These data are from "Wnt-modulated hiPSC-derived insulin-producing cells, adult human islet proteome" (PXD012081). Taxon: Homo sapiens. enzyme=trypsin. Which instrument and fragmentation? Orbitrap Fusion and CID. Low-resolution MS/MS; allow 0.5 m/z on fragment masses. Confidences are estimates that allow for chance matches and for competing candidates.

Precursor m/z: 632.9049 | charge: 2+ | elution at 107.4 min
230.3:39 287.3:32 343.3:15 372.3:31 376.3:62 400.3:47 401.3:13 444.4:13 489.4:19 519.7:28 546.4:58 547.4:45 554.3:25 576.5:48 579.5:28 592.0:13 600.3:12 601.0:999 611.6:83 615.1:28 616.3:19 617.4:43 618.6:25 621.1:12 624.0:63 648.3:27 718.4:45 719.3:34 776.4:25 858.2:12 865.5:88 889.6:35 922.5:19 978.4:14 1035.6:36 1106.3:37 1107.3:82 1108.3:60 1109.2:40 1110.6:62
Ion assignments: y_1 +K[TMT6plex] at 376.3 | y_2 +L at 489.4 | y_3 +G at 546.4 | y_4 +A at 617.4 | y_5 +T at 718.4 | y_6 +F at 865.5 | b_1 +[TMT6plex]-G at 287.3 | b_2 +I at 400.3 | b_3 +F at 547.4 | b_4 +T at 648.3 | b_6 +AG at 776.4 | b_7 +L at 889.6 | a_2 at 372.3 | parent-H2O^2+ at 624.0 | b_2 isotope at 401.3
Proposed peptide: [TMT6plex]-GIFTAGLK[TMT6plex] (0.99)
Theoretical neutral mass: 1263.7957 Da | Precursor error: -0.3 ppm | Protein's organism: Homo sapiens | Order not shown by the fragments: none